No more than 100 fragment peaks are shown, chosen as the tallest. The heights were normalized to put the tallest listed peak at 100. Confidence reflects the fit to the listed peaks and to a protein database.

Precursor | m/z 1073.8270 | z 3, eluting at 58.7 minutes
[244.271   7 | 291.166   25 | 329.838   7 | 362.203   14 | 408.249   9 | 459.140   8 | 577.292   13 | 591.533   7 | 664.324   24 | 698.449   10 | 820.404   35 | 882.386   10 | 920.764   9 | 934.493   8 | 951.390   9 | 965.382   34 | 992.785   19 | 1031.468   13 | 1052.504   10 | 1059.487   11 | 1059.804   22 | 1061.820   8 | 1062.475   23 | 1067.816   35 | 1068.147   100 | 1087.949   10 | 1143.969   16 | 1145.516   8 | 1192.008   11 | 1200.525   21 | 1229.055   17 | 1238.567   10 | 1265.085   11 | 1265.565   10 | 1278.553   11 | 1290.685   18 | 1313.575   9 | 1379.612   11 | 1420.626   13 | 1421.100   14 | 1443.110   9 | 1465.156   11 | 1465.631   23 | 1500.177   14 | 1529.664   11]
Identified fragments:
291.166  y3
362.203  y4
577.292  y7
664.324  y8
820.404  y10
1290.685  y14
1145.516  y23(2+)
965.382  b18(2+)
1143.969  b21(2+)
1200.525  b22(2+)
1229.055  b23(2+)
1278.553  b24(2+)
1465.156  b29(2+)
1420.626  b13-NH3
1192.008  b22-NH3(2+)
1313.575  b25-NH3(2+)
1421.100  b28-NH3(2+)
1500.177  b30-NH3(2+)
1067.816  precursor-H2O(3+)
1068.147  precursor-NH3(3+)
Call: AGDSEQTLQNHQQPNGGEPFLIGVSGGTASGK and a calcium ion in place of two protons (+37.947 Da), position not fixed by the fragments 40% or another sequence or form 60%

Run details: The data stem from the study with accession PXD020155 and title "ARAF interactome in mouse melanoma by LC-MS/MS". The sample derives from Mus musculus. The sample: strain: NRAS-mutated mouse melanoma cells; material: cultured melanoma cells; medium: HAM F-12 with 10% fetal bovine serum; extract: anti-ARAF immunoprecipitation, on-bead tryptic digest. enzyme=trypsin. Instrument used: Q Exactive HF-X. Fragmentation used: HCD.